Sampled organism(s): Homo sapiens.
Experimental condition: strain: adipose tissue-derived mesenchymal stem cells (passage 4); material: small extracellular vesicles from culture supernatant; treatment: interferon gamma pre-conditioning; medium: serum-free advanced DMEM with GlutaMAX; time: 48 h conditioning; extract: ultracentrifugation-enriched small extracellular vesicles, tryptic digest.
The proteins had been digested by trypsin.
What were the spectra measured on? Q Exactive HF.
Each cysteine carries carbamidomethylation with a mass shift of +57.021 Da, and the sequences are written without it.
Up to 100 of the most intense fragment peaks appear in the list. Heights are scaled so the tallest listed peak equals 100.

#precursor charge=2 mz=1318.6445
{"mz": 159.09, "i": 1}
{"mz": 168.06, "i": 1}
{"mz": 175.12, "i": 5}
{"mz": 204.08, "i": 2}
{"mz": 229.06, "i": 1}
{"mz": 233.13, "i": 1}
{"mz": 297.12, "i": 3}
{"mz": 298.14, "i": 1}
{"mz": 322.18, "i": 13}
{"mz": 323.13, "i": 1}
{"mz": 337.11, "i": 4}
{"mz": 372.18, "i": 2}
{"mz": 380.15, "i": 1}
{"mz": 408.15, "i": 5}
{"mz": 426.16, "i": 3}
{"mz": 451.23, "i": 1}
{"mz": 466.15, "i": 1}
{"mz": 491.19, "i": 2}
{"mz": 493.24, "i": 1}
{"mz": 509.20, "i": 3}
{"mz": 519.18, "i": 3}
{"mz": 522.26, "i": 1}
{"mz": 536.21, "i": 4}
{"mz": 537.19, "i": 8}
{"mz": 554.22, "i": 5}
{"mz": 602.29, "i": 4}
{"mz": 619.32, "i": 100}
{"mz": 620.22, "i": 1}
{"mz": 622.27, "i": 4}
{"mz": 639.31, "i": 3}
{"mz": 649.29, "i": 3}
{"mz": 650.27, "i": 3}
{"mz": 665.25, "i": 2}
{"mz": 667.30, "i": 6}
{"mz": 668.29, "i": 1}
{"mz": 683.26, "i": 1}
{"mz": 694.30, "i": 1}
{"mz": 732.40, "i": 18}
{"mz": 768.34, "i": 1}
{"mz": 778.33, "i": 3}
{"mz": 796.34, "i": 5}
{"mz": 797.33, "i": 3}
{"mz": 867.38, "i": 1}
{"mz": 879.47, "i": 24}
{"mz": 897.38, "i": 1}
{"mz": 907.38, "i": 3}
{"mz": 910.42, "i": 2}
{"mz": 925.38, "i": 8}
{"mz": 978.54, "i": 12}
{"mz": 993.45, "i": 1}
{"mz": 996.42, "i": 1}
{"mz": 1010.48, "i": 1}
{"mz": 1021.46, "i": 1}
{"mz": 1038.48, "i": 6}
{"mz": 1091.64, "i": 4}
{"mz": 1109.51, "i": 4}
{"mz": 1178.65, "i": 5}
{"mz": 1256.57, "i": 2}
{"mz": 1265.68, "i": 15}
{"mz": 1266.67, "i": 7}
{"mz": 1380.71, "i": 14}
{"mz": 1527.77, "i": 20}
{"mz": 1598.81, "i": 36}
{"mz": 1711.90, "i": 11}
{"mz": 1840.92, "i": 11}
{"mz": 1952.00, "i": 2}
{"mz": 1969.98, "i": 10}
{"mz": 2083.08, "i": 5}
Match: GAD[-18.0106]QAELEEIAFDSSLVFIPAEFR
P(correct): 0.80
Other candidates: GADQAE[-18.0106]LEEIAFDSSLVFIPAEFR 0.05; other 0.15
Taxon: Homo sapiens
Labelled peaks for the first candidate:
y1: 175.12
internal-AD[-18.0106]Q: 297.12
internal-PAE: 298.14
y2: 322.18
b4-NH3: 337.11
internal-ELE: 372.18
b5-NH3: 408.15
internal-D[-18.0106]QAE: 426.16
y3: 451.23
y4: 522.26
b6-H2O: 536.21
b6-NH3: 537.19
b6: 554.22
y5-NH3: 602.29
y5: 619.32
a7: 639.31
b7-H2O: 649.29
b7-NH3: 650.27
b7: 667.30
y6: 732.40
a8: 768.34
b8-H2O: 778.33
b8: 796.34
y7: 879.47
a9: 897.38
b9-H2O: 907.38
b9: 925.38
y8: 978.54
a10: 1010.48
b10: 1038.48
b11: 1109.51
y10: 1178.65
b12: 1256.57
y11: 1265.68
y12: 1380.71
y13: 1527.77
y14: 1598.81
y15: 1711.90
y16: 1840.92
y17: 1969.98
y18: 2083.08